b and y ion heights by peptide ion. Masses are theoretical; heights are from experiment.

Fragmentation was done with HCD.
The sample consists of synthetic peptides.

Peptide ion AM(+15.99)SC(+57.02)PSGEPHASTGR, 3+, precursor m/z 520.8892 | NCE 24
219.080,20% (b2+)
306.112,5% (b3+)
363.188,13% (y7++)
420.220,3% (y4+)
456.220,4% (y9++)
466.142,6% (b4+)
491.257,3% (y5+)
499.736,4% (y10++)
548.263,100% (y11++)
628.278,17% (y12++)
671.794,72% (y13++)
725.369,10% (y7+)
836.291,2% (b8+)
911.433,2% (y9+)
1095.518,9% (y11+)

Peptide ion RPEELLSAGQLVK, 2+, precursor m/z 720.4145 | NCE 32
147.113,61% (y1+)
246.181,44% (y2+)
254.161,11% (b2+)
359.265,17% (y3+)
383.204,6% (b3+)
413.227,11% (b7++)
448.745,28% (b8++)
477.256,11% (b9++)
512.246,11% (b4+)
541.285,22% (b10++)
544.345,11% (y5+)
597.828,22% (b11++)
625.330,11% (b5+)
702.414,6% (y7+)
738.414,28% (b6+)
825.446,28% (b7+)
896.484,33% (b8+)
953.505,33% (b9+)
1081.564,100% (b10+)
1194.648,56% (b11+)
1293.716,33% (b12+)

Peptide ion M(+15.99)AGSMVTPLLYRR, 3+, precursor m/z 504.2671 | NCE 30
175.119,18% (y1+)
219.080,16% (b2+)
276.101,4% (b3+)
409.256,9% (y6++)
459.780,23% (y7++)
494.283,3% (y3+)
509.314,33% (y8++)
574.834,16% (y9++)
618.350,24% (y10++)
646.861,100% (y11++)
682.379,37% (y12++)
817.504,5% (y6+)